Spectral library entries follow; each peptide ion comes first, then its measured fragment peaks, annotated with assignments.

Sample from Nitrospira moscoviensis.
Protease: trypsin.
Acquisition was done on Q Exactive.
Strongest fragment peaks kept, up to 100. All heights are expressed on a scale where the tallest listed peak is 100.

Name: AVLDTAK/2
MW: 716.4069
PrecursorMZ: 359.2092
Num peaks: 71
56.050 7
61.041 4
70.066 12
72.081 85 immonium V
72.152 21
73.047 6
74.060 10 immonium T
75.253 3
84.045 9
84.081 24 immonium K-NH3
86.097 52 immonium L/I
91.058 10
92.904 4
100.076 7
101.072 5
102.055 4
104.053 10
104.230 3
110.071 4
112.087 6
116.070 4
117.581 3
125.866 3
129.102 29 y1-H2O
130.086 23 y1-NH3
143.117 100 a2
143.128 6
145.097 10 int TA-CO
147.112 58 y1
155.081 5 int TA-H2O
157.133 7
158.092 9
159.076 15
171.112 22 b2
173.091 9 int TA
175.118 45
175.132 4
181.060 4
185.164 12
209.037 4
218.149 19 y2
246.180 9
250.653 3
260.195 11
286.139 4
286.858 4
303.211 4
312.152 4 int LDT-H2O
314.854 16
318.668 8
319.196 25 y3
324.202 4
326.110 4
326.635 4
330.165 7 int LDT
330.849 20
332.124 4
335.851 4
341.017 9
342.212 5
342.994 6
357.123 6
401.206 4
432.277 7
434.224 9 y4
470.335 6
522.186 3
547.307 25 y5
548.304 7
590.327 4
655.184 4
Assignment confidence: secure

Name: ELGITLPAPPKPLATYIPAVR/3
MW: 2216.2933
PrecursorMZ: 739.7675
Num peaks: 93
155.080 4
159.075 3
159.090 4
169.096 8
169.132 13
171.112 7
172.106 3
173.091 11
175.118 32 y1
183.150 5
187.143 6
191.117 6
196.143 60
197.127 66
214.134 7
214.154 91
215.138 39 a2
220.425 4
221.333 5
224.139 30
225.122 30 b2-H2O
226.154 11
228.133 11
242.149 31
244.091 4
254.149 13
255.144 20
259.171 3
261.158 4
270.108 4
272.170 55
282.143 4 b3-H2O
288.118 14
299.175 4
300.154 8 b3
307.171 3
308.160 16
320.124 5
323.206 18
324.205 4
325.184 17
326.168 31
343.198 8
345.151 4
351.202 11 y6-NH3²⁺
366.179 4
367.230 8
369.209 4
379.192 7
396.221 8
397.205 7
403.210 22
405.210 5
425.251 4 y4-NH3
442.275 7 y4
470.317 5
478.266 8
496.275 9 b5-H2O
511.251 17
516.292 10
569.256 6
587.289 4
614.871 4 y11²⁺
630.334 25
631.337 25
661.330 5
670.316 4
702.305 4
711.924 62 y13²⁺
720.875 20
729.880 31
743.421 31
744.421 38
787.399 5
795.954 5
819.470 7 y7
890.493 9
891.492 16
947.511 44
948.511 85
1062.539 23
1063.537 58
1100.640 23 y10
1116.549 4
1133.573 13
1134.570 52
1191.589 5
1217.612 8
1234.622 14
1235.620 100
1325.777 7 y12
1326.798 6
1493.875 5 y14
Assignment confidence: secure

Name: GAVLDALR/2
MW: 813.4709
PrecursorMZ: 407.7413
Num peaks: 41
62.193 6
64.674 6
69.070 6
70.066 43
72.081 100 immonium V
72.168 38
73.872 4
74.061 10
75.254 6
81.469 5
84.045 7
84.081 24
86.097 64 immonium L/I
96.939 5
101.071 15 a2
108.615 5
110.071 11
117.582 6
120.081 20
129.065 6 b2
129.102 14
136.075 19
143.117 5
147.112 5
153.580 5
158.093 6 y1-NH3
175.119 24 y1
183.113 8
185.033 5
185.164 10
193.200 6
228.133 6 b3
289.160 9
331.590 6
359.239 17 y3
380.165 6
462.894 5
474.266 25 y4
575.481 5
587.346 17 y5
772.942 6
Assignment confidence: secure